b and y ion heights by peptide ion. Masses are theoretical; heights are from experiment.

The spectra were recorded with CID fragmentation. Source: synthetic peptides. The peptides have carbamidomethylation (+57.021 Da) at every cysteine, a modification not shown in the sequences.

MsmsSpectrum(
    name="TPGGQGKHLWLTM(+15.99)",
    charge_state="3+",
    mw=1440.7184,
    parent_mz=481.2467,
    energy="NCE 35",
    peak_list=[(638.8435, 100, "b12++"), (588.3196, 44, "b11++"), (622.3162, 38, "y11++"), (670.8427, 18, "y12++"), (166.0532, 15, "y1"), (267.1009, 14, "y2"), (531.7776, 11, "b10++"), (438.7379, 11, "b9++"), (566.2643, 8, "y4"), (441.2092, 7, "b5"), (472.7548, 6, "y7++"), (380.1850, 5, "y3"), (199.1077, 5, "b2"), (626.3256, 3, "b7"), (382.1959, 2, "b8++"), (565.2948, 2, "y9++"), (679.3484, 2, "y5"), (593.8055, 1, "y10++"), (876.4686, 1, "b9"), (816.4073, 1, "y6"), (313.1506, 1, "b4"), (313.6665, 1, "b7++"), (763.3846, 1, "b8"), (256.1292, 1, "b3"), (1062.5480, 1, "b10"), (1001.5237, 1, "y8"), (944.5023, 1, "y7")]
)

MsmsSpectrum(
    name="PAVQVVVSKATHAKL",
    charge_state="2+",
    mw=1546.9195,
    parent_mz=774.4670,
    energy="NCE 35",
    peak_list=[(708.9197, 100, "b14++"), (1053.6415, 29, "y10"), (954.5731, 22, "y9"), (855.5047, 20, "y8"), (644.8723, 19, "b13++"), (640.3777, 15, "y6"), (495.2926, 14, "b5"), (594.3610, 14, "b6"), (690.4221, 14, "y13++"), (693.4294, 12, "b7"), (1152.7100, 10, "y11"), (1288.7372, 9, "b13"), (396.2242, 9, "b4"), (569.3406, 8, "y5"), (609.3537, 7, "b12++"), (1280.7686, 7, "y12"), (1217.7001, 7, "b12"), (979.5935, 7, "b10"), (468.2929, 5, "y4"), (1080.6411, 4, "b11"), (725.9407, 4, "y14++"), (908.5564, 4, "b9"), (268.1656, 4, "b3"), (260.1969, 3, "y2"), (331.2340, 3, "y3"), (780.4614, 3, "b8"), (768.4727, 2, "y7"), (527.3244, 2, "y10++"), (428.2560, 2, "y8++"), (490.3004, 1, "b10++"), (1379.8369, 1, "y13"), (1416.8322, 1, "b14"), (1450.8740, 1, "y14")]
)

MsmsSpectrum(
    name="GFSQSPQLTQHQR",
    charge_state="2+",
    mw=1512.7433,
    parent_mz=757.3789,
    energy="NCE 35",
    peak_list=[(1007.5381, 100, "y8"), (655.3340, 35, "y11++"), (440.2365, 33, "y3"), (669.3427, 30, "y5"), (1094.5702, 25, "y9"), (611.8180, 23, "y10++"), (606.2938, 15, "b11++"), (568.2950, 13, "y4"), (670.3231, 11, "b12++"), (1211.5803, 11, "b11"), (782.4268, 10, "y6"), (504.2727, 10, "y8++"), (604.2725, 10, "b6"), (547.7887, 9, "y9++"), (946.4629, 7, "b9"), (1074.5215, 7, "b10"), (1339.6389, 5, "b12"), (507.2198, 5, "b5"), (303.1775, 4, "y2"), (910.4854, 4, "y7"), (845.4152, 3, "b8"), (292.1292, 2, "b3")]
)

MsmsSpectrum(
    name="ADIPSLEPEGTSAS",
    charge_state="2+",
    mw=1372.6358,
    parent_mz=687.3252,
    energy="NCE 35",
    peak_list=[(648.2835, 100, "y7"), (726.3668, 84, "b7"), (777.3261, 32, "y8"), (597.3243, 21, "b6"), (1074.4950, 19, "y11"), (551.2308, 6, "y6"), (1110.5314, 5, "b11"), (300.1554, 4, "b3"), (890.4102, 2, "y9"), (484.2402, 2, "b5"), (1197.5634, 2, "b12"), (952.4622, 1, "b9"), (977.4422, 1, "y10"), (823.4196, 1, "b8"), (264.1190, 1, "y3"), (422.1881, 1, "y5"), (397.2082, 1, "b4"), (1187.5790, 1, "y12"), (1009.4836, 1, "b10"), (1268.6005, 1, "b13"), (365.1667, 1, "y4")]
)